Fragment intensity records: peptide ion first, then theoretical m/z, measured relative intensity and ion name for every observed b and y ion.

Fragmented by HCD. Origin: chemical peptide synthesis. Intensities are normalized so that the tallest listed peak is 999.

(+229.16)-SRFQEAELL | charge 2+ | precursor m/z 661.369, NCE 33
132.102	50	y1
245.186	110	y2
374.719	20	b4 2+
439.240	130	b5 2+
473.303	20	b2
474.759	90	b6 2+
539.280	999	b7 2+
595.822	599	b8 2+
748.430	10	b4
877.473	30	b5
948.510	30	b6
1077.553	130	b7
1190.637	20	b8

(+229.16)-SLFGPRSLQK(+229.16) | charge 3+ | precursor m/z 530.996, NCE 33
317.202	300	b1
376.276	999	y1
430.286	370	b2
444.269	460	b6 2+
487.785	160	b7 2+
504.334	819	y2
507.816	140	y7 2+
577.355	480	b3
581.351	170	y8 2+
608.356	230	b9 2+
634.376	759	b4
637.893	170	y9 2+
704.450	599	y4
731.429	150	b5

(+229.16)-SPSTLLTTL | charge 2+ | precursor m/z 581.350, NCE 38
132.102	70	y1
233.150	290	y2
317.202	150	b1
334.197	30	y3
501.287	50	b3
602.335	759	b4
715.419	999	b5
828.503	360	b6
929.551	80	b7

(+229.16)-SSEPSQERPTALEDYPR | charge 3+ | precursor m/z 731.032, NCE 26
175.119	213	y1
272.172	128	y2
317.202	64	b1
404.234	64	b2
435.235	872	y3
531.267	21	y9 2+
533.277	404	b3
550.262	106	y4
565.786	170	b8 2+
609.317	64	y10 2+
630.330	21	b4
664.836	21	b10 2+
679.305	21	y5
700.354	85	b11 2+
717.362	106	b5
756.896	64	b12 2+
792.389	42	y6
821.418	128	b13 2+
829.910	234	y14 2+
845.420	64	b6
863.426	64	y7
878.931	999	b14 2+
937.948	42	y16 2+
960.463	85	b15 2+
964.473	42	y8
974.463	85	b7
1008.989	64	b16 2+
1061.526	319	y9

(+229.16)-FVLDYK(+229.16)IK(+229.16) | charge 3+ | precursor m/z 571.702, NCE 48
376.276	659	y1
377.239	999	b1
423.812	40	y3 2+
476.307	470	b2
489.360	370	y2
505.344	270	y4 2+
562.858	30	y5 2+
589.391	150	b3
612.873	50	b6 2+
619.400	50	y6 2+
668.934	40	y7 2+
669.415	30	b7 2+
704.418	609	b4
846.618	20	y3
867.481	80	b5
1009.681	20	y4
1124.708	20	y5
1237.792	20	y6

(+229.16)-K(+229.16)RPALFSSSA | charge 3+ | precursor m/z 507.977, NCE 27
177.087	589	y2
264.119	70	y3
351.151	20	y4
372.268	50	b2 2+
456.313	30	b4 2+
512.855	120	b5 2+
586.389	240	b6 2+
629.905	470	b7 2+
673.421	999	b8 2+
716.937	430	b9 2+